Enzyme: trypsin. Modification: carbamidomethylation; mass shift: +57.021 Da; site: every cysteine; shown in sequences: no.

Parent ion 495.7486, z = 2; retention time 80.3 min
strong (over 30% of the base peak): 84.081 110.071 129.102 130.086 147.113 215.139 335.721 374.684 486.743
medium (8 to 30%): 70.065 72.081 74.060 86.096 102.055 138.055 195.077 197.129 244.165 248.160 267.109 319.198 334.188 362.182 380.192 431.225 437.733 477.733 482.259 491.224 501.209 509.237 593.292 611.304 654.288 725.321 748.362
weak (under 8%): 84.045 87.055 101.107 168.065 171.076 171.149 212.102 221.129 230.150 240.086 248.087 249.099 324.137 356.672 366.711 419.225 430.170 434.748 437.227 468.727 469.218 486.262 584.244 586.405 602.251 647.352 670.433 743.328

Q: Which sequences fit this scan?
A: Q[+0.9840]LHEYATK
Confidence in the match: firm

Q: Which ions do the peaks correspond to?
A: 74.060 -> imm T, 84.045 -> imm E-H2O, 84.081 -> imm K-NH3, 86.096 -> imm L/I, 101.107 -> imm K, 102.055 -> a1, 110.071 -> imm H, 129.102 -> y1-H2O, 130.086 -> y1-NH3, 147.113 -> y1, 215.139 -> a2, 230.150 -> y2-H2O, 248.160 -> y2, 249.099 -> int(HE-H2O), 267.109 -> int(HE), 319.198 -> y3, 362.182 -> b3-H2O, 374.684 -> y6^2, 380.192 -> b3, 430.170 -> int(HEY), 431.225 -> y7^2, 482.259 -> y4, 486.743 -> parent-H2O^2, 491.224 -> b4-H2O, 501.209 -> int(HEYA), 509.237 -> b4, 593.292 -> y5-H2O, 611.304 -> y5, 654.288 -> b5-H2O, 725.321 -> b6-H2O, 743.328 -> b6, 748.362 -> y6

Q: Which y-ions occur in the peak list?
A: y1, y2, y3, y4, y5, y6 and y7.

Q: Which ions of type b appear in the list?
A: b3, b4 and b6.

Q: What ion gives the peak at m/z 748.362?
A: The peak at m/z 748.362 comes from y6, that is, the last 6 residues (HEYATK), charge 1+.

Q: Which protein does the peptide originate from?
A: DUF1104 domain-containing protein (F7218_05370, A0A7K1P0Q4, Helicobacter pylori), residues 68 to 75 (not unique: other genes encoding it, 5).